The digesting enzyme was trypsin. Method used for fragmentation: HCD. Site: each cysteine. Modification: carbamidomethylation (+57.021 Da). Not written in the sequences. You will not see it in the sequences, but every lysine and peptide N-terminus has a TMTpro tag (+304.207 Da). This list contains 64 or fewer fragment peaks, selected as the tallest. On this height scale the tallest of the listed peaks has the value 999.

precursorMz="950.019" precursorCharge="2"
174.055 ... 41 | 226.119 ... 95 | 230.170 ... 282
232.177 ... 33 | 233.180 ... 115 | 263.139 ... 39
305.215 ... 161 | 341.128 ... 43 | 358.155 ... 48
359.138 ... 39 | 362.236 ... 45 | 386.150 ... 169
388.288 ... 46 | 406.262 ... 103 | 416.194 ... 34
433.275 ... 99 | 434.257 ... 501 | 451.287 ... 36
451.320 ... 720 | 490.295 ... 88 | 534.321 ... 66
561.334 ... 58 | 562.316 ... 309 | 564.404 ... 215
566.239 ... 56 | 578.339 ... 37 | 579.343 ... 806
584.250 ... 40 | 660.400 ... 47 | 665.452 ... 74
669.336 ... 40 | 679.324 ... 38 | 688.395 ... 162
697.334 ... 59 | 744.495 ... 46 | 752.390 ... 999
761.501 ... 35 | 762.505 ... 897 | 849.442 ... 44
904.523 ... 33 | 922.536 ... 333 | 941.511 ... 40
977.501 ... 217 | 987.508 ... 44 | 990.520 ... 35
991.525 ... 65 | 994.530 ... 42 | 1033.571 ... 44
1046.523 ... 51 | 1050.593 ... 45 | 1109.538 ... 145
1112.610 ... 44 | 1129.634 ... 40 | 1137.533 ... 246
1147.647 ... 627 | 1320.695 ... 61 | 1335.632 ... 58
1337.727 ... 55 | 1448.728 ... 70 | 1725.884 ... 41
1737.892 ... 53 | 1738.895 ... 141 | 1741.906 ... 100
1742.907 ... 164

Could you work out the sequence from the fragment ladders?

Precursor m/z 950.019 at 2+ works out to 1898.023 Da neutral mass.

y ladder, read from the C-terminal end, beginning with water plus a proton (19.018):
y1 451.320: +432.302 = K(+304.21)
y2 564.404: +113.084 = L/I
y3 665.452: +101.048 = T
y4 762.505: +97.053 = P
y5 922.536: +160.031 = C(+57.02)
y6 1050.593: +128.057 = Q
y7 1147.647: +97.054 = P
y8 1337.727: +190.080 = W(+3.99)
Between the last y ion and the whole peptide (MH+): 561.30 = a gap (could be A + W, or C(+57.02) + P, or E + Q, after taking off the terminal +304.21, in either order)

b series, reading in from the N-terminus, initial value a proton (1.007):
b1 434.257: +433.250 = E with the terminal +304.21
b2 562.316: +128.059 = Q
b3 752.390: +190.074 = W(+3.99)
b4 849.442: +97.052 = P
b5 977.501: +128.059 = Q
b6 1137.533: +160.032 = C(+57.02)
b8 1335.632: +198.099 = a gap (could be P + T, in either order)
b9 1448.728: +113.096 = L/I
Last b ion to MH+ minus water: 432.29 = K(+304.21)

Result: EQW(kyn)PQCPTIK, 1898.022 Da (calculated). The masses do not tell L from I, so that choice is not read from the ladders.

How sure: 90%
Fragment annotation: internal PQ 226.119 | cleaved tag 305.215 | internal CPT-H2O 341.128 | internal CPT 359.138 | internal PQC 386.150 | a1 406.262 | internal QW(kyn)P 416.194 | b1 434.257 | y1 451.320 | a2 534.321 | b2 562.316 | y2 564.404 | internal PQCPT 584.250 | y3 665.452 | internal PQCPTI 697.334 | y4-H2O 744.495 | b3 752.390 | y4 762.505 | b4 849.442 | y5-H2O 904.523 | y5 922.536 | prec-NH3^2 941.511 | b5 977.501 | y6-NH3 1033.571 | y6 1050.593 | a6 1109.538 | y7-H2O 1129.634 | b6 1137.533 | y7 1147.647 | y8-NH3 1320.695 | b8 1335.632 | y8 1337.727 | b9 1448.728